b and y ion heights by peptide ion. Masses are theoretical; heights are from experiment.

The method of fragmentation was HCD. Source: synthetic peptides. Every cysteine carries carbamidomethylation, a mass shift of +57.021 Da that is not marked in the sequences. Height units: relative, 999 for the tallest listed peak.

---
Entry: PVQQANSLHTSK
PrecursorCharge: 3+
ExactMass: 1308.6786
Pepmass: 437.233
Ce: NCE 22
mass_to_charge: [147.113,197.128,234.145,236.629,293.171,325.187,335.193,336.687,393.709,429.227,453.246,472.251,488.254,493.257,524.283,538.778,557.286,582.294,585.336,606.820,638.326,672.367,725.358,786.410,857.448]
int: [119,372,62,76,39,141,166,59,88,150,178,335,147,441,110,52,999,51,98,387,65,192,86,152,57]
ion: ["y(1)","b(2)","y(2)","y(4) 2+","y(5) 2+","b(3)","y(3)","y(6) 2+","y(7) 2+","y(8) 2+","b(4)","y(4)","b(9) 2+","y(9) 2+","b(5)","b(10) 2+","y(10) 2+","b(11) 2+","y(5)","y(11) 2+","b(6)","y(6)","b(7)","y(7)","y(8)"]

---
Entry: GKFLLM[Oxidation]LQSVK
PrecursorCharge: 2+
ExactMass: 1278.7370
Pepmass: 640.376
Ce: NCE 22
mass_to_charge: [147.113,186.124,246.181,333.213,446.276,461.272,474.283,547.818,559.360,567.323,574.356,611.865,706.396,721.391,819.480,834.475,947.538,947.559,1034.570,1094.628,1133.639]
int: [328,999,86,260,473,184,21,271,270,55,220,85,114,467,140,818,889,889,66,879,198]
ion: ["y(1)","b(2)","y(2)","y(3)","b(4)","y(4)","y(8) 2+","y(9) 2+","b(5)","b(10) 2+","y(5)","y(10) 2+","b(6)","y(6)","b(7)","y(7)","b(8)","y(8)","b(9)","y(9)","b(10)"]

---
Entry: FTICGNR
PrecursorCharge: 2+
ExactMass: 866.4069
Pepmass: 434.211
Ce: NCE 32
mass_to_charge: [175.119,249.123,253.611,289.162,310.153,346.183,360.677,506.214,619.298,720.346]
int: [85,185,32,16,46,252,3,999,961,429]
ion: ["y(1)","b(2)","y(4) 2+","y(2)","y(5) 2+","y(3)","y(6) 2+","y(4)","y(5)","y(6)"]

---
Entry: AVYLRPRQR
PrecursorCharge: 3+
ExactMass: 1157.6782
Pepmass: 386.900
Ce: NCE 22
mass_to_charge: [171.113,175.119,278.669,303.178,334.176,356.720,413.262,428.761,492.791,494.794,544.328,603.361]
int: [120,31,20,8,10,22,104,10,24,999,128,8]
ion: ["b(2)","y(1)","y(4) 2+","y(2)","b(3)","y(5) 2+","y(6) 2+","b(7) 2+","b(8) 2+","y(7) 2+","y(8) 2+","b(5)"]

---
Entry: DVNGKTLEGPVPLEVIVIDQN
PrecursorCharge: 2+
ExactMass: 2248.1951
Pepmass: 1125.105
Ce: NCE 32
mass_to_charge: [133.061,215.103,261.119,329.146,376.146,386.167,489.230,514.262,555.793,588.299,604.320,615.310,660.862,701.383,725.383,728.394,774.917,831.459,857.436,880.993,914.458,1110.579,1139.631,1320.716,1449.758]
int: [113,58,308,45,325,64,247,69,72,139,72,131,65,96,387,148,319,109,368,40,74,999,84,44,67]
ion: ["y(1)","b(2)","y(2)","b(3)","y(3)","b(4)","y(4)","b(5)","b(11) 2+","y(5)","b(12) 2+","b(6)","b(13) 2+","y(6)","b(14) 2+","b(7)","b(15) 2+","b(16) 2+","b(8)","b(17) 2+","b(9)","b(11)","y(10)","b(13)","b(14)"]

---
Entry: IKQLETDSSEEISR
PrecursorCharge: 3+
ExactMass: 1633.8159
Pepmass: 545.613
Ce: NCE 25
mass_to_charge: [175.119,188.121,242.186,252.642,262.151,306.689,317.164,357.213,360.680,370.245,375.235,404.196,414.727,458.243,461.709,483.329,501.759,504.278,512.233,566.280,576.754,612.372,630.801,633.320,687.343,697.326,713.419,720.352,761.373,807.384,828.446,915.478,922.411,1002.510,1023.459,1131.553,1152.501,1260.595]
int: [97,20,133,18,389,40,49,52,152,74,540,134,268,135,29,148,59,999,107,78,33,237,81,810,26,40,87,527,175,360,229,151,157,94,71,64,8,47]
ion: ["y(1)","y(3) 2+","b(2)","y(4) 2+","y(2)","b(5) 2+","y(5) 2+","b(6) 2+","y(6) 2+","b(3)","y(3)","y(7) 2+","b(7) 2+","b(8) 2+","y(8) 2+","b(4)","b(9) 2+","y(4)","y(9) 2+","b(10) 2+","y(10) 2+","b(5)","b(11) 2+","y(5)","b(12) 2+","y(12) 2+","b(6)","y(6)","y(13) 2+","y(7)","b(7)","b(8)","y(8)","b(9)","y(9)","b(10)","y(10)","b(11)"]

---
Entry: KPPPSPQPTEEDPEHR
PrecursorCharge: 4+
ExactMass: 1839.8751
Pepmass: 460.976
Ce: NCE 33
mass_to_charge: [156.593,175.119,210.634,226.155,254.150,269.640,302.676,312.178,323.208,327.154,366.706,370.500,391.675,420.261,441.220,445.537,456.196,506.720,507.293,538.273,555.247,594.798,604.345,653.300,711.318,732.404,759.845,782.343,911.385,1012.433,1109.486]
int: [13,146,12,168,58,239,19,265,100,24,28,55,13,21,80,12,27,98,651,999,470,104,55,122,20,75,14,132,186,188,25]
ion: ["y(2) 2+","y(1)","b(4) 2+","b(2)","b(5) 2+","y(4) 2+","b(6) 2+","y(2)","b(3)","y(5) 2+","b(7) 2+","y(9) 3+","y(6) 2+","b(4)","y(3)","y(11) 3+","y(7) 2+","y(8) 2+","b(5)","y(4)","y(9) 2+","b(11) 2+","b(6)","y(5)","y(12) 2+","b(7)","y(13) 2+","y(6)","y(7)","y(8)","y(9)"]

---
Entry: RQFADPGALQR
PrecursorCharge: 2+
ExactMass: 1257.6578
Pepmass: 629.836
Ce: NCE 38
mass_to_charge: [175.119,285.167,303.178,386.690,416.262,503.272,544.320,618.299,641.373,756.400,772.374,827.437,843.411,956.495,974.505,1084.553,1102.564]
int: [153,19,14,14,13,53,10,715,999,9,72,13,98,40,28,17,29]
ion: ["y(1)","b(2)","y(2)","b(7) 2+","y(3)","b(4)","y(5)","b(5)","y(6)","y(7)","b(7)","y(8)","b(8)","b(9)","y(9)","b(10)","y(10)"]

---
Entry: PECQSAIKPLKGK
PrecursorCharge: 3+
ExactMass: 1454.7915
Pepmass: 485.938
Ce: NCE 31
mass_to_charge: [147.113,204.134,227.103,271.687,332.229,335.734,387.133,515.192,542.366,602.224,615.355,670.461,673.261,679.877,783.545,786.345,941.614]
int: [180,251,334,228,137,114,101,161,999,142,597,211,313,652,147,199,119]
ion: ["y(1)","y(2)","b(2)","y(5) 2+","y(3)","y(6) 2+","b(3)","b(4)","y(5)","b(5)","y(11) 2+","y(6)","b(6)","y(12) 2+","y(7)","b(7)","y(9)"]

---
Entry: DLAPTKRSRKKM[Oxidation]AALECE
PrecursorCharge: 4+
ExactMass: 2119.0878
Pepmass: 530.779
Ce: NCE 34
mass_to_charge: [148.060,229.118,300.155,308.091,437.134,500.621,513.296,524.300,561.994,577.344,605.009,607.654,631.333,658.352,750.427,785.946,842.488,907.009]
int: [953,729,129,410,8,5,6,99,284,31,999,38,168,264,14,52,46,76]
ion: ["y(1)","b(2)","b(3)","y(2)","y(3)","b(13) 3+","b(9) 2+","b(14) 3+","b(15) 3+","b(10) 2+","b(16) 3+","y(15) 3+","y(16) 3+","b(17) 3+","b(13) 2+","b(14) 2+","b(15) 2+","b(16) 2+"]

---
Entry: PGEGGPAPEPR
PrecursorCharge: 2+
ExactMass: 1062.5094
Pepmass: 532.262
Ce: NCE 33
mass_to_charge: [155.081,175.119,272.172,284.124,333.682,341.146,362.193,398.167,455.225,483.736,566.257,569.304,666.357,723.378,780.400,792.352,909.442,966.464]
int: [653,351,999,485,36,177,50,168,65,44,138,168,712,355,746,349,391,872]
ion: ["b(2)","y(1)","y(2)","b(3)","y(6) 2+","b(4)","y(7) 2+","b(5)","y(9) 2+","y(10) 2+","b(7)","y(5)","y(6)","y(7)","y(8)","b(9)","y(9)","y(10)"]

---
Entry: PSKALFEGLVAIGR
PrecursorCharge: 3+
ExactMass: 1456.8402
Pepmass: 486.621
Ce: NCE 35
mass_to_charge: [157.097,175.119,185.092,232.140,258.169,313.187,322.692,345.224,384.224,387.213,415.724,416.262,472.266,497.308,515.330,628.414,644.377,680.901,685.436,773.419,814.478,830.441,943.525,1074.631]
int: [48,165,49,121,21,75,25,308,52,25,78,999,32,67,780,97,50,57,262,34,94,141,89,20]
ion: ["b(3) 2+","y(1)","b(2)","y(2)","y(5) 2+","b(3)","b(6) 2+","y(3)","b(4)","b(7) 2+","b(8) 2+","y(4)","b(9) 2+","b(5)","y(5)","y(6)","b(6)","y(13) 2+","y(7)","b(7)","y(8)","b(8)","b(9)","y(10)"]

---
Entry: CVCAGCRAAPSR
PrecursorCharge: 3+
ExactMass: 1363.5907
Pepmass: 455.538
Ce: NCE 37
mass_to_charge: [175.119,260.106,329.193,359.204,409.208,430.241,437.719,473.238,501.278,553.253,602.787]
int: [245,75,15,129,17,74,150,290,153,999,202]
ion: ["y(1)","b(2)","y(6) 2+","y(3)","y(7) 2+","y(4)","y(8) 2+","y(9) 2+","y(5)","y(10) 2+","y(11) 2+"]

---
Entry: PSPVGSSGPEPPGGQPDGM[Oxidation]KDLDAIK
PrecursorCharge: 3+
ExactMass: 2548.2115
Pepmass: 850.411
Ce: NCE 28
mass_to_charge: [147.113,185.092,260.197,282.145,331.234,381.213,438.235,446.261,503.766,525.267,559.345,561.279,609.805,612.299,669.320,674.372,702.345,730.856,779.383,802.467,827.909,895.416,940.957,969.467,992.468,995.944,1006.524,1012.983,1056.499,1085.010,1110.000,1121.551,1134.544,1145.518,1146.543,1183.071,1203.564,1218.604,1226.587,1331.623,1654.811]
int: [139,219,36,42,153,183,111,32,123,92,90,12,354,57,69,47,23,16,97,34,999,392,162,179,31,29,62,120,83,279,29,18,47,19,18,117,40,249,25,88,31]
ion: ["y(1)","b(2)","y(2)","b(3)","y(3)","b(4)","b(5)","y(4)","y(9) 2+","b(6)","y(5)","y(10) 2+","y(11) 2+","b(7)","b(8)","y(6)","y(13) 2+","y(14) 2+","y(15) 2+","y(7)","y(16) 2+","b(10)","y(18) 2+","y(19) 2+","b(11)","b(21) 2+","y(9)","y(20) 2+","y(21) 2+","y(22) 2+","b(23) 2+","y(10)","y(23) 2+","b(24) 2+","b(13)","y(24) 2+","b(14)","y(11)","y(25) 2+","b(15)","y(16)"]